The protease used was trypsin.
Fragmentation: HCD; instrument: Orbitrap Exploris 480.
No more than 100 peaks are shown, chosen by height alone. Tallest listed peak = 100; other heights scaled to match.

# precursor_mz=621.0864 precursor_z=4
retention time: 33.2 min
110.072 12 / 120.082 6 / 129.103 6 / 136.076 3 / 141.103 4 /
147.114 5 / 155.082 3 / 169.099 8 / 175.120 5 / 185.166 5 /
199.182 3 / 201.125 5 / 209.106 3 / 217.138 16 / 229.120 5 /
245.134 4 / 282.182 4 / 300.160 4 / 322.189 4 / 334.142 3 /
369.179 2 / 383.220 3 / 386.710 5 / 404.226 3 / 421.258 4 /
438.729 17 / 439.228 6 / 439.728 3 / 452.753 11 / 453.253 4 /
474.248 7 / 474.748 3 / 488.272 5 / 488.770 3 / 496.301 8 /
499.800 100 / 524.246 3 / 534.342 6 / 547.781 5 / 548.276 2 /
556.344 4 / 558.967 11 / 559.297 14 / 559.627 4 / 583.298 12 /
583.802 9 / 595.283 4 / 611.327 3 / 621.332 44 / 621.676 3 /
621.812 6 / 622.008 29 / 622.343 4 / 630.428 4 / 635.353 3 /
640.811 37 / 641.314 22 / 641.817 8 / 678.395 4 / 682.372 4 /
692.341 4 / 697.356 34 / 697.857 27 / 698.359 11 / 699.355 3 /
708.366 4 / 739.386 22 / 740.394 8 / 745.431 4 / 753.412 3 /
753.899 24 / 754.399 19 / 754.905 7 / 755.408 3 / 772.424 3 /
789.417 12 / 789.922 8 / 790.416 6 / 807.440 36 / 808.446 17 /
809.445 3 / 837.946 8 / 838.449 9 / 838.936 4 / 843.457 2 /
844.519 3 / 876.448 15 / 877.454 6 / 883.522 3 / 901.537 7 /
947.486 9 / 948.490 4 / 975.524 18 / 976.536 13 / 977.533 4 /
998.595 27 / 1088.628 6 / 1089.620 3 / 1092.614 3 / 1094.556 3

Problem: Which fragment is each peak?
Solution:
y1 +R 175.12
y3 +HA 383.22
y4 +I 496.30
y5 +D 611.33
y6 +A 682.37
y7 +G 739.39
y8 +H 876.45
y8++ 438.73
y9 +A 947.49
y9++ 474.25
y10 +F 1094.56
y10++ 547.78
y11++ +A 583.30
y12++ +D 640.81
y13++ +L 697.36
y14++ +L 753.90
y15++ +A 789.42
y16++ +P 837.95
y16+++ 558.97
b4 421.26
b5 +L 534.34
b7 +SG 678.40
b8 +E 807.44
b8++ 404.23
b9++ +P 452.75
b10 +A 975.52
b10++ 488.27
b11 +L 1088.63
a2 185.17
internal PA-CO 141.10
internal PA 169.10
internal LS 201.13
internal AH 209.11
internal LD 229.12
internal PAL 282.18
internal LAH 322.19
internal DAF 334.14
Imm-H 110.07
Imm-F 120.08
y8++ isotope 439.23
y8++ 2nd isotope 439.73
b9++ isotope 453.25
y9++ isotope 474.75
b10++ isotope 488.77
y16+++ isotope 559.30
y16+++ 2nd isotope 559.63
y11++ isotope 583.80
y12++ isotope 641.31
y12++ 2nd isotope 641.82
y13++ isotope 697.86
y13++ 2nd isotope 698.36
y7 isotope 740.39
y14++ isotope 754.40
y14++ 2nd isotope 754.91
y14++ 3rd isotope 755.41
y15++ isotope 789.92
b8 isotope 808.45
b8 2nd isotope 809.45
y16++ isotope 838.45
y8 isotope 877.45
y9 isotope 948.49

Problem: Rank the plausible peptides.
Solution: VLAHLSGEPALLDAFAHGADIHAR
Reliability: secure, 99%

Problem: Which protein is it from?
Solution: DNA polymerase I (polA, A0A4P6HPB9, Solidesulfovibrio carbinolicus), residues 673 to 696.

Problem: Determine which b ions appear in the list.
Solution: b4, b5, b7, b8, b9, b10 and b11.

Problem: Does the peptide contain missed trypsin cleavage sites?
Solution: No.

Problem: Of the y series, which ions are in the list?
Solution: y1, y3, y4, y5, y6, y7, y8, y9, y10, y11, y12, y13, y14, y15 and y16.